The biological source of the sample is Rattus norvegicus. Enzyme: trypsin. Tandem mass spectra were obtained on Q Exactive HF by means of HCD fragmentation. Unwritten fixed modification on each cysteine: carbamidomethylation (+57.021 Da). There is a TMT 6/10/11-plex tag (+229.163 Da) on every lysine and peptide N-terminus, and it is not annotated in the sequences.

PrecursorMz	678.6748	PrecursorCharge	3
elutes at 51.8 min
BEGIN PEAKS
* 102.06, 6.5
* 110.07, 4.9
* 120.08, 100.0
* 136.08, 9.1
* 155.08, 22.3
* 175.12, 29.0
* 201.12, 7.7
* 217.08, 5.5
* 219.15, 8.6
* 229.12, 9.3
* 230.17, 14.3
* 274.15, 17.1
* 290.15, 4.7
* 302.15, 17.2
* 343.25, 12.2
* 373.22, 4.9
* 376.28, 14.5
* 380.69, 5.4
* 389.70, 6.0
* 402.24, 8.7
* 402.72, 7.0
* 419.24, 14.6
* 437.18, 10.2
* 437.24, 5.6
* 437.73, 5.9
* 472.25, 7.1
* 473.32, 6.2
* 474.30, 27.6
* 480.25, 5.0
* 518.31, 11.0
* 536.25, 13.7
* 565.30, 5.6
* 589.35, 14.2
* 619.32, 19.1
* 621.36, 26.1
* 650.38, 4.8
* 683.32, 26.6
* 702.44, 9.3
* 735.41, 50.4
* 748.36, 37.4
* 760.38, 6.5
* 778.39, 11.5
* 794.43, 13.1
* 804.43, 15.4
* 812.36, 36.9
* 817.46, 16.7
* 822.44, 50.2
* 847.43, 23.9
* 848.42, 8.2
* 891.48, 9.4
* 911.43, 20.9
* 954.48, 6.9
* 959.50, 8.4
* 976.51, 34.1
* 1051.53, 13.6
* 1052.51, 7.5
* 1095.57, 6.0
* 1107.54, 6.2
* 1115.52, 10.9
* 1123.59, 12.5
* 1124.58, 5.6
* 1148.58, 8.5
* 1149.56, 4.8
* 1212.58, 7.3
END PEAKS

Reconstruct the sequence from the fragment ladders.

The 3+ precursor ion, m/z 678.6748, has neutral mass 2033.003 Da.

y ions read from the C-terminal end; the starting point is water plus a proton (19.018):
y1 175.12: +156.10 = R
y2 290.15: +115.03 = D
y3 437.18: +147.03 = M(+15.99)
y4 536.25: +99.07 = V
y5 683.32: +147.07 = F
y6 812.36: +129.04 = E
y7 911.43: +99.07 = V
y9 1115.52: +204.09 = a gap that could be F + G
y10 1212.58: +97.06 = P
From the last y ion to the intact peptide (MH+): 821.43 = a stretch of undetermined residues

b ions in order from the N-terminus, measured from a proton (1.007):
b1 343.25: +342.24 = L/I with the terminal +229.16
b2 474.30: +131.05 = M
b3 621.36: +147.06 = F
b4 735.41: +114.05 = N
b5 822.44: +87.03 = S
b7 976.51: +154.07 = a gap that could be G + P
b8 1123.59: +147.08 = F

The complement of y 1115.52 lies 57.01 from b 976.51: G

This spectrum was matched to LMFNSPGFVEFVM(+15.99)DR, which has a computed mass of 2032.995 Da. Telling L from I takes more than these masses.

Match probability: 99%
Fragment ions:
175.12	y1+
290.15	y2+
437.18	y3+
536.25	y4+
683.32	y5+
812.36	y6+
911.43	y7+
1115.52	y9+
1212.58	y10+
343.25	b1+
474.30	b2+
621.36	b3+
735.41	b4+
822.44	b5+
976.51	b7+
1123.59	b8+
472.25	y4-CH4SO+
619.32	y5-CH4SO+
748.36	y6-CH4SO+
847.43	y7-CH4SO+
1051.53	y9-CH4SO+
1148.58	y10-CH4SO+
804.43	b5-H2O+
155.08	internal PG
201.12	internal VE-CO
229.12	internal VE
302.15	internal PGF
102.06	imm(E)
120.08	imm(F)
230.17	cleaved tag